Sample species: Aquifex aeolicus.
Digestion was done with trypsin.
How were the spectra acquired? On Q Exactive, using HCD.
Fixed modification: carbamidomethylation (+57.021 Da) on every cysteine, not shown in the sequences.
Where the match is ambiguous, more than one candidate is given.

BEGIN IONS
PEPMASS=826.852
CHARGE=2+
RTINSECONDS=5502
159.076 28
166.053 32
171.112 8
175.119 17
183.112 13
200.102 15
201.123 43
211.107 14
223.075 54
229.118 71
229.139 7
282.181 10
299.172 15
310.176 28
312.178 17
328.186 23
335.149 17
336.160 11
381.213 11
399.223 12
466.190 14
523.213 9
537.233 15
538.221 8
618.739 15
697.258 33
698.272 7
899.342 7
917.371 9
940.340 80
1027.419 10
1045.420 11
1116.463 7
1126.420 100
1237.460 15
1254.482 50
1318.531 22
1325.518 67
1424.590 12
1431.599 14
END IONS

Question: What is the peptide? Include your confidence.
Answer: EVVAQWNECAMCR (99%)

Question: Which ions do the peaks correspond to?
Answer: 171.112: VA internal; 175.119: y1; 200.102: AQ internal; 201.123: a2; 211.107: b2-H2O; 229.118: b2; 299.172: VAQ internal; 310.176: b3-H2O; 328.186: b3; 335.149: y2; 381.213: b4-H2O; 399.223: b4; 466.190: y3; 618.739: y9-H2O++; 697.258: y5; 940.340: y7; 1126.420: y8; 1237.460: y9-NH3; 1254.482: y9; 1325.518: y10; 1424.590: y11
Probably mixed in: EGHTFTDEQASDLGM[Oxidation] (2+), giving 166.053: y1; 223.075: y2; 336.160: y3; 538.221: y5; 1045.420: b9; 1116.463: b10; 1431.599: b13